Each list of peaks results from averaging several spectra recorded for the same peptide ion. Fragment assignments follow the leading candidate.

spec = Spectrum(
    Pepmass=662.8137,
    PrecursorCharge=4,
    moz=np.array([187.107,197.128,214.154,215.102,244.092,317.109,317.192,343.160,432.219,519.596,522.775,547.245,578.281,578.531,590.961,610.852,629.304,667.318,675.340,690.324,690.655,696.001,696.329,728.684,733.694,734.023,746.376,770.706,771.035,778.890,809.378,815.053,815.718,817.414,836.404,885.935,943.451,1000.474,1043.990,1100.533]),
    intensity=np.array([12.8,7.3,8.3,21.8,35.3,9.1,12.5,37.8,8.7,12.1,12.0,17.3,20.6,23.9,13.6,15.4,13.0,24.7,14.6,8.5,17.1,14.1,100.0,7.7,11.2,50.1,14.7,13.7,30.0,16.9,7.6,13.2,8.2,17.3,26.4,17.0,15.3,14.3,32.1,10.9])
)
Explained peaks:
* 187.107 = a2
* 215.102 = b2
* 317.192 = y3
* 343.160 = b3
* 432.219 = y4
* 522.775 = y10++
* 547.245 = y5
* 675.340 = y6
* 746.376 = y7
* 817.414 = y8
Potential peptides:
#1 VDQLS(carb)NDVNAM(ox)RSDVQAAKDDAAR (90%)
PTMs: carbamylation on S5 and oxidation on M11; Molecular formula: C104H174N36O43S; Monoisotopic mass: 2647.2256 Da; Matched intensity: 22%; Cleavages seen: 9 of 23; Source protein: Major outer membrane lipoprotein Lpp (lpp, P69776); Residues: 41-64; Taxon: Escherichia coli

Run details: The sample was sourced from Escherichia coli. The data were collected using HCD fragmentation.